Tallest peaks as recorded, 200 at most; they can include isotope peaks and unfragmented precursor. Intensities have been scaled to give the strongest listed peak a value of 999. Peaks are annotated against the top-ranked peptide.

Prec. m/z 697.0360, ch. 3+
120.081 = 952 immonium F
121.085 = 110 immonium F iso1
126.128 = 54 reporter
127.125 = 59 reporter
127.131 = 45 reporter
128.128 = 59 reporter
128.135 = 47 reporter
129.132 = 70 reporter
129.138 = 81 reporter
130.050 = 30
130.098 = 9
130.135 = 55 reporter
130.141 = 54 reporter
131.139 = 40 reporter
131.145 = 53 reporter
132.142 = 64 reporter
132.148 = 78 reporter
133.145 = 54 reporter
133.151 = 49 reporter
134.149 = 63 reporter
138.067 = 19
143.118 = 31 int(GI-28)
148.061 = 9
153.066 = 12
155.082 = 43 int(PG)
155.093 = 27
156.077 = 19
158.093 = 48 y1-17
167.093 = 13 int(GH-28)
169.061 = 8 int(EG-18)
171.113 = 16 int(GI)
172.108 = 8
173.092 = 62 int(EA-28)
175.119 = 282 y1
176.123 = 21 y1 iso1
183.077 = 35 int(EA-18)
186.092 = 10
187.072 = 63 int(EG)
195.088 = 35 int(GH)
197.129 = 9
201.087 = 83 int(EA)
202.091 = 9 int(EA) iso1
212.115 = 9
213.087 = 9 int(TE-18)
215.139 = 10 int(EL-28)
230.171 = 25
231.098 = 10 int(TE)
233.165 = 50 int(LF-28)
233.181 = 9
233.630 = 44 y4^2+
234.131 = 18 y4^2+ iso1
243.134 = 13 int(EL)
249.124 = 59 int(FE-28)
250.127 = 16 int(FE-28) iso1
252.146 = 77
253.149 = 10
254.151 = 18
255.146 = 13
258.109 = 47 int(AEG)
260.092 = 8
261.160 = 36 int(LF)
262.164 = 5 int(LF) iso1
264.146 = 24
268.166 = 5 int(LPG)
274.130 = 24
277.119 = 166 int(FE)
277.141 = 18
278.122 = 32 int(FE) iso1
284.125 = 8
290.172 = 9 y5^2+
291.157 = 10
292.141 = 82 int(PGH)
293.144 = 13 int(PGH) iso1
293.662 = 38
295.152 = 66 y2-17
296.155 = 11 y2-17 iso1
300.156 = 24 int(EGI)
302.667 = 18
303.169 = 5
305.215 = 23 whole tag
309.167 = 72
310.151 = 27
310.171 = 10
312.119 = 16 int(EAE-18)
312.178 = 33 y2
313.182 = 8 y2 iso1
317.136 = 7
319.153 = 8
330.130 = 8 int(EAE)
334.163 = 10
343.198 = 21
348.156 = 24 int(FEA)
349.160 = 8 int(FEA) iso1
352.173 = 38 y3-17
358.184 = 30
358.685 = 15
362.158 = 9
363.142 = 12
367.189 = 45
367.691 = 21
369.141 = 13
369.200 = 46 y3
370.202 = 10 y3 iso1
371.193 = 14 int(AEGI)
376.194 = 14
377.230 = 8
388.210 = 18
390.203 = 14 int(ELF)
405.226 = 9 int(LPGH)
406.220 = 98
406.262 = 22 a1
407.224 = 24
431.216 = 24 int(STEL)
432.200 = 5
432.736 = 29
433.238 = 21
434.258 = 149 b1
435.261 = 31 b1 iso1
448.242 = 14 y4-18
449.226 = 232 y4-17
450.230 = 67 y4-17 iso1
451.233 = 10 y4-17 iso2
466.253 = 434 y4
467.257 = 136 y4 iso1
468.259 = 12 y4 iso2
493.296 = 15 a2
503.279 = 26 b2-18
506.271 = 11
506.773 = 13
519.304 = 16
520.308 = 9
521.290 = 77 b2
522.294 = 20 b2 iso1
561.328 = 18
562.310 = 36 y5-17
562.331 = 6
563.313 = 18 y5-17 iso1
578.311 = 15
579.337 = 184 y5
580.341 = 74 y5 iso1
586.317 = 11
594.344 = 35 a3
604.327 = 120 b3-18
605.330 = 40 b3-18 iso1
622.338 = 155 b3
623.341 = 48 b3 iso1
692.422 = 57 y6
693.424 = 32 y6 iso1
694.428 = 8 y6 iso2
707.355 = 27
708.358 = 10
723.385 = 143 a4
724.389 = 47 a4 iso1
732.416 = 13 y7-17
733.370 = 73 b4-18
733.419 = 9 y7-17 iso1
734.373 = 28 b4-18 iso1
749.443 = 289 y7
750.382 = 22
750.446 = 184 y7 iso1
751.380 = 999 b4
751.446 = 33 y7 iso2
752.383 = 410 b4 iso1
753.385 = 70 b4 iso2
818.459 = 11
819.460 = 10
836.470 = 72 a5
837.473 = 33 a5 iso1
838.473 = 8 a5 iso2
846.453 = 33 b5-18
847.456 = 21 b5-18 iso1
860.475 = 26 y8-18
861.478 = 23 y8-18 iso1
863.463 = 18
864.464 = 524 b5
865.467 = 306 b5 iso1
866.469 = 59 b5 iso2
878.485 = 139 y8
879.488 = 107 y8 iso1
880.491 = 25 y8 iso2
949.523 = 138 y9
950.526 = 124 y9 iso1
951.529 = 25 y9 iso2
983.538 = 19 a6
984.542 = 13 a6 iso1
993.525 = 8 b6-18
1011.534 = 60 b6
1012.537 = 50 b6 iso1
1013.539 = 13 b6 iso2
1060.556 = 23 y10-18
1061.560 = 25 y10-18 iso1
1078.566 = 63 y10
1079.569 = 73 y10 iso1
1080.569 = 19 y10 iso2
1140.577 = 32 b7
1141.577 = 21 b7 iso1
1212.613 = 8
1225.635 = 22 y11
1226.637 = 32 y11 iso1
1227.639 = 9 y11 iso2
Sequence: [TMTpro]-ESTELFEAEGILPGHR - 0.99
Modified residues: a TMTpro tag on the N-terminus
Chemical formula: C86[13C]7H146N22[15N]2O30
Calculated mass: 2088.0812 Da
Precursor error: +2.4 ppm
Matched intensity: 90%
Bonds covered: 15 of 15
From protein: NADH:ubiquinone oxidoreductase subunit V3 (Ndufv3, G3V644)
Residues: 269-284
Organism: Rattus norvegicus
Neutral mass: 2088.086 Da
Residues the ladder does not order: none

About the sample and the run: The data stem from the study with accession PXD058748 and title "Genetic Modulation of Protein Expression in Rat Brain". organism=Rattus norvegicus. Recorded for this sample: material: whole brain. Proteolytic enzyme: trypsin. Recorded with HCD fragmentation (instrument: Orbitrap Fusion).